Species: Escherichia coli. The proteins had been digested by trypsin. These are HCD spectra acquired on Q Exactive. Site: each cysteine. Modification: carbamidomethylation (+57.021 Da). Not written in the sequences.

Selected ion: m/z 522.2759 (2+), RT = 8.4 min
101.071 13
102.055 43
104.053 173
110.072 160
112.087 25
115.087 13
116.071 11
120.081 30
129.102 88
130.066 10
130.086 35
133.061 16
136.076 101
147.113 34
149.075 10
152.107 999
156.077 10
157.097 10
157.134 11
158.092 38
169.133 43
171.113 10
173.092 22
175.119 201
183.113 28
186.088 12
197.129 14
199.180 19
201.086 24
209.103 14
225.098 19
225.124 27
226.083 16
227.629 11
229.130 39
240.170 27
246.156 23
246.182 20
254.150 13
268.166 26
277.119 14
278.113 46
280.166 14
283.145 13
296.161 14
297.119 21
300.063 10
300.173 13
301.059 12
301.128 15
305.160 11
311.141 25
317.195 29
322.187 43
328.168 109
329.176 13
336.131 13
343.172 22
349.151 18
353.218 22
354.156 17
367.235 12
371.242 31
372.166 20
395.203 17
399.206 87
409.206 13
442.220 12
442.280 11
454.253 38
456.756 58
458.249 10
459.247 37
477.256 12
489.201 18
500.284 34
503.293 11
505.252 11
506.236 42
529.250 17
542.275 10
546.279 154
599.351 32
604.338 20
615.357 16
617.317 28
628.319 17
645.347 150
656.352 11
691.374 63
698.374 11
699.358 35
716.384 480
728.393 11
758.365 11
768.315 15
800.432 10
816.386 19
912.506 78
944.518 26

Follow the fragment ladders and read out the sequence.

The precursor appears at m/z 522.2759 with charge 2+; its neutral mass is 1042.537 Da.

y series, read from the C-terminus, starting from water plus a proton (19.018):
y1 175.119: +156.101 = R
y2 322.187: +147.068 = F
y3 459.247: +137.060 = H
y4 546.279: +87.032 = S
y5 645.347: +99.068 = V
y6 716.384: +71.037 = A
y 912.506: +196.122 = possibly P + V
Gap from the last y ion to MH+: 131.04 = M

Reading the b ions from the N-terminus, with a proton (1.007) as the start:
b 328.168: +327.161 = residues not identified by this step
b 399.206: +71.038 = A

Partial sequence: M[196.122]AVSHFR.

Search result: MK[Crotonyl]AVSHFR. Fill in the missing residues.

K[Crotonyl] accounts for the 196.122 gap (calc. 196.121).
Total: 1042.538 Da calculated, 1042.537 Da from the precursor.

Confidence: near certain, 99%
Fragment matches: 104.053 = imm. M; 110.072 = imm. H; 112.087 = imm. R-NH3; 120.081 = imm. F; 158.092 = y1-NH3; 171.113 = internal AV; 175.119 = y1; 225.098 = internal SH; 240.170 = internal K[Crotonyl]A-CO; 268.166 = internal K[Crotonyl]A; 300.173 = a2; 305.160 = y2-NH3; 311.141 = b2-NH3; 322.187 = y2; 328.168 = b2; 354.156 = internal SHF-H2O; 367.235 = internal K[Crotonyl]AV; 372.166 = internal SHF; 395.203 = internal AVSH; 399.206 = b3; 442.220 = y3-NH3; 456.756 = y7++; 459.247 = y3; 529.250 = y4-NH3; 546.279 = y4; 628.319 = y5-NH3; 645.347 = y5; 698.374 = y6-H2O; 699.358 = y6-NH3; 716.384 = y6; 912.506 = y7